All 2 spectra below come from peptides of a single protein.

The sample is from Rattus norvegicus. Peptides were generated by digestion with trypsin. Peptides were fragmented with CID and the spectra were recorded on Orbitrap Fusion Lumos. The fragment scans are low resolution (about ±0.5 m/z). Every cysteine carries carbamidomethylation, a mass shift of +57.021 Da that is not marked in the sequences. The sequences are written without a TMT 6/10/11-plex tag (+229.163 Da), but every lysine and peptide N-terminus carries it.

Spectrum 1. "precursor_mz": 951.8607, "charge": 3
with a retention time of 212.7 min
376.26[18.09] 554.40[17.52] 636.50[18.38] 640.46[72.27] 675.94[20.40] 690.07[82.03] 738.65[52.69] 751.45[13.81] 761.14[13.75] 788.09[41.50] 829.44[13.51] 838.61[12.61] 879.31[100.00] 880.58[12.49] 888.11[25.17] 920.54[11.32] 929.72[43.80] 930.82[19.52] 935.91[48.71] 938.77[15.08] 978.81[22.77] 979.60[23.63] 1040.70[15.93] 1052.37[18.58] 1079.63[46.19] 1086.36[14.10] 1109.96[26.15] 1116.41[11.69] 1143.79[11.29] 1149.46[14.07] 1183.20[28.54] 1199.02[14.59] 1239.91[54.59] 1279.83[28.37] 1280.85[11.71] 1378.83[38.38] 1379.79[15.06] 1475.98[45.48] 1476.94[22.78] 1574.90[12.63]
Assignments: y5 or b15-H2O 2+ = 879.31; b11 2+ = 690.07; b10 2+ or y9 2+ = 640.46; b21 2+ = 1239.91; y11 2+ or b12 2+ = 738.65; y7 = 1079.63; y11 = 1475.98; y12 2+ or b13 2+ = 788.09; y10 or b11 = 1378.83; b20 2+ = 1183.20; y9 = 1279.83; b19 2+ = 1109.96; b15 2+ = 888.11; b7 = 979.60; y11 13C = 1476.94; y6 = 978.81; b18 2+ = 1052.37; y3 = 636.50; y1 = 376.26; b8 2+ = 554.40; b16 2+ = 938.77; y4 = 751.45; b14-H2O 2+ = 829.44; b13 or y12 = 1574.90; b14 2+ = 838.61; a6 = 880.58; y9 13C = 1280.85
Proposed peptides:
  ILEAHDAQGDVPVTVTVQDFLK, probability 99%

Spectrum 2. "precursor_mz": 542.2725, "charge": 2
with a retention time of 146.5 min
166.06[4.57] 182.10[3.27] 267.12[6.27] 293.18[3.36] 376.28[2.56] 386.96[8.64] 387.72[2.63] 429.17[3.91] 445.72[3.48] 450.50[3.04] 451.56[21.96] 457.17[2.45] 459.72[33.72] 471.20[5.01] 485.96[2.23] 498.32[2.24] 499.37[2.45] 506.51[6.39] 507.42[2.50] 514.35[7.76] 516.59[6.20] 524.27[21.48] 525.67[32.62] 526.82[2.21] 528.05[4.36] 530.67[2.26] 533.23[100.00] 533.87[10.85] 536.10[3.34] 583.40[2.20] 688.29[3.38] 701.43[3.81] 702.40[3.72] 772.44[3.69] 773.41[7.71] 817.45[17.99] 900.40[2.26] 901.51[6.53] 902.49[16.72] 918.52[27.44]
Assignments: p-H2O 2+ = 533.23; b6 = 918.52; b5 = 817.45; y2 = 267.12; y1 = 166.06; b4 = 688.29; b6-H2O = 900.40
Proposed peptides:
  LESEETF, probability 95%

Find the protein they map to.
Complement C3 (C3, P01026).